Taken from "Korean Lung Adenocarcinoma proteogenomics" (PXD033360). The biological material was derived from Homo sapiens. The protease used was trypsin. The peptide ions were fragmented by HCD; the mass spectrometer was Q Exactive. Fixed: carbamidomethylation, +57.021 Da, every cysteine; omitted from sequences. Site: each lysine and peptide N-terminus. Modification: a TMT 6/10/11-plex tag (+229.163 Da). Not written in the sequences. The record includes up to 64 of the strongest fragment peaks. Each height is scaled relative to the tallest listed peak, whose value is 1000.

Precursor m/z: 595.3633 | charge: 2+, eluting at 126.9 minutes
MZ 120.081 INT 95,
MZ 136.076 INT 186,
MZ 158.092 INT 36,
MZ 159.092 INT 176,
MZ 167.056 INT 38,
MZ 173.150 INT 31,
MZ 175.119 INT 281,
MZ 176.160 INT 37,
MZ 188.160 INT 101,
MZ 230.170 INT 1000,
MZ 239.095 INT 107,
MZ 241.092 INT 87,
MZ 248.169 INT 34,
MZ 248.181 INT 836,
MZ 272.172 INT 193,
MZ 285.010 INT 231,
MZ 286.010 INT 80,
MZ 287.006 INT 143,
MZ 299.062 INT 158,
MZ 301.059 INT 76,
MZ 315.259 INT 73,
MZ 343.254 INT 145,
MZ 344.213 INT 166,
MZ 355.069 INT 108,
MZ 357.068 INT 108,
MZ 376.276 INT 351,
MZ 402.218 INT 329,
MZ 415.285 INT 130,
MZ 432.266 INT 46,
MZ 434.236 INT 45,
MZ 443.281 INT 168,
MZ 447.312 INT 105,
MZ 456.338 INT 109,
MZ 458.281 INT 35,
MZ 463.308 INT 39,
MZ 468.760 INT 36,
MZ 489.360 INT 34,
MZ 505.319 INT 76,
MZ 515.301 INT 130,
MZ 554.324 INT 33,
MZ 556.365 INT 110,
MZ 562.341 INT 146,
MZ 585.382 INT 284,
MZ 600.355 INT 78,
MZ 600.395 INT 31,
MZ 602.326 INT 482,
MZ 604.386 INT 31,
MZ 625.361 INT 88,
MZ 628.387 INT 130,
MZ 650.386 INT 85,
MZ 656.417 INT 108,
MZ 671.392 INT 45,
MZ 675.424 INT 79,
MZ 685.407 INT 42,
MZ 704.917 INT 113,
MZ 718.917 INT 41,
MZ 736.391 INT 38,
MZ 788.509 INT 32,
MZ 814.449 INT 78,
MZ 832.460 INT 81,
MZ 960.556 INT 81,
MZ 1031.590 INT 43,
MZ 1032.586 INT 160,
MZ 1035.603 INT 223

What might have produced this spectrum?
GDILGEK [98%]

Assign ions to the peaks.
230.170: cleaved tag | 376.276: y1 | 402.218: b2 | 505.319: y2 | 515.301: b3 | 562.341: y3 | 600.395: a4 | 628.387: b4 | 675.424: y4 | 685.407: b5 | 788.509: y5 | 814.449: b6

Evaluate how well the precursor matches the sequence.
Calc. m/z 595.3633, error +0.1 ppm.

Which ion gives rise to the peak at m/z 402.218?
The peak at m/z 402.218 belongs to b2, i.e. the first 2 residues (GD), charge 1+.

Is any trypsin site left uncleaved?
Zero missed sites.